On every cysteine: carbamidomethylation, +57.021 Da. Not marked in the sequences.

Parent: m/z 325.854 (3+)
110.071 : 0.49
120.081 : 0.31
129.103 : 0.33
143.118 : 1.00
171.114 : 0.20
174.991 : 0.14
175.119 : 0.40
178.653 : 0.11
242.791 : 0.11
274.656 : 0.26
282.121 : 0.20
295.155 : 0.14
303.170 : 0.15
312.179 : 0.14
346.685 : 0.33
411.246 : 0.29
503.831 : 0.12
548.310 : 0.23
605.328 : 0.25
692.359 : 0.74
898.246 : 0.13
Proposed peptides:
1. LGISGHVHR 0.99
Mods: none
Theoretical neutral mass: 974.5410 Da
Explained intensity: 79%
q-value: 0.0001
Protein match: Solute carrier family 25 member 16 (SLC25A16, P16260)
Organism: Homo sapiens
Stretches of unproven order: L1-G2
Interpreted peaks:
110.071 : 0.49 = H immonium
120.081 : 0.31 = n/a
129.103 : 0.33 = n/a
143.118 : 1.00 = a2
171.114 : 0.20 = b2
174.991 : 0.14 = n/a
175.119 : 0.40 = y1
178.653 : 0.11 = n/a
242.791 : 0.11 = n/a
274.656 : 0.26 = y4++
282.121 : 0.20 = internal SGH
295.155 : 0.14 = y2-NH3
303.170 : 0.15 = y5++
312.179 : 0.14 = y2
346.685 : 0.33 = y6++
411.246 : 0.29 = y3
503.831 : 0.12 = n/a
548.310 : 0.23 = y4
605.328 : 0.25 = y5
692.359 : 0.74 = y6
898.246 : 0.13 = n/a

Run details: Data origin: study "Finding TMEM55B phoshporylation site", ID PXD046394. Biological source: Homo sapiens. The sample: strain: U2OS; material: cells; genotype: TMEM55B wild type-GFP expression (adenovirus); extract: GFP pull-down, gel band, chymotrypsin digest. For these measurements the instrument was Orbitrap Fusion Lumos and fragmentation was done by HCD.